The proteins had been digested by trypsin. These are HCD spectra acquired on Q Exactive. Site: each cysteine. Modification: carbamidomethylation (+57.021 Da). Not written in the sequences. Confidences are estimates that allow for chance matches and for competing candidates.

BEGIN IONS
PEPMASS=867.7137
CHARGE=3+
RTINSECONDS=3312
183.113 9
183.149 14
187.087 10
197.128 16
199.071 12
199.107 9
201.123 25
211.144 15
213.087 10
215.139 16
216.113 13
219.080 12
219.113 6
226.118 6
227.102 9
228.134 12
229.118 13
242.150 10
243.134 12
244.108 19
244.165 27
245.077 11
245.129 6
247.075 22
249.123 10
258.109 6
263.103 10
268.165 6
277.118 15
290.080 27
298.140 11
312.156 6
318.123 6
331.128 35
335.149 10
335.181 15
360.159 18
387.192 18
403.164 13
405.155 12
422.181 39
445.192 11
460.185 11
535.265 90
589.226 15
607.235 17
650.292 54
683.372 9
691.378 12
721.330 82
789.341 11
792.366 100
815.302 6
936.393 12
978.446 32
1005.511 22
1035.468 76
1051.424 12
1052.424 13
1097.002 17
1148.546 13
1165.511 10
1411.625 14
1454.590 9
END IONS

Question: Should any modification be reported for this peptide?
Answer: No modifications to list.

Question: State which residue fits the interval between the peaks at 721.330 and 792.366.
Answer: A residue mass of 71.037, that of alanine (A), matches the observed gap of 71.036.

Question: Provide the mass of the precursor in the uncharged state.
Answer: Subtract 1.00728 from the m/z and multiply the result by 3: 2600.119 Da.

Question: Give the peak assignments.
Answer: 335.149: y2 +CR, 422.181: y3 +S, 535.265: y4 +I, 650.292: y5 +D, 721.330: y6 +A, 792.366: y7 +A, 978.446: y8 +W, 1035.468: y9 +G, 1148.546: y10 +L, 331.128: b4, 607.235: b6 +FE, 936.393: b9 +SLE, 1051.424: b10 +D, 318.123: y2-17, 405.155: y3-17, 460.185: b5-18, 589.226: b6-18, 789.341: b8-18, 183.113: internal-SL-18, 201.123: internal-SL, 215.139: internal-LE-28, 216.113: internal-GW-28, 229.118: internal-DI, 243.134: internal-LE, 244.108: internal-GW, 245.077: internal-ED, 249.123: internal-FE-28, 258.109: internal-AAD, 263.103: internal-DF, 277.118: internal-FE, 290.080: internal-CE, 403.164: internal-ICE, 445.192: internal-SLED, 1052.424: b10 13C

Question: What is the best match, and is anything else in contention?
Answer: TGGDFESLEDICELGWAADISCR
Probability correct: 99%
Runners-up: n/a

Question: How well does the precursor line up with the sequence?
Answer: With a calculated m/z of 867.7126, the error comes to +1.3 ppm.

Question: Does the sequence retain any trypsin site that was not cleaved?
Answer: No, none.

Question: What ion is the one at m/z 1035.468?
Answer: What appears at m/z 1035.468 is y9, namely the last 9 residues (GWAADISCR), charge 1+.

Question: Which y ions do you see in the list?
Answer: y2, y3, y4, y5, y6, y7, y8, y9 and y10.